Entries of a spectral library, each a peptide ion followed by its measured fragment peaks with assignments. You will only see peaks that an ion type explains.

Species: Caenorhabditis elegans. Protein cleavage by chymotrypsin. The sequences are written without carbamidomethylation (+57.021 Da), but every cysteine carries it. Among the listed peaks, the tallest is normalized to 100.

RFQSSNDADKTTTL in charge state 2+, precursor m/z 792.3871
233.149	12	y2
432.235	11	b3
519.266	5	b4
566.262	4	b10-H2O(2+)
606.304	5	b5
667.310	10	b12-H2O(2+)
676.322	5	b12(2+)
720.340	7	b6
818.341	13	b7-NH3
835.371	70	b7
906.407	30	b8
1003.421	6	b9-H2O
1004.409	16	b9-NH3
1021.435	100	b9
1149.530	26	b10
1222.575	5	a11
1232.568	18	b11-H2O
1250.574	19	b11
Estimated confidence: very high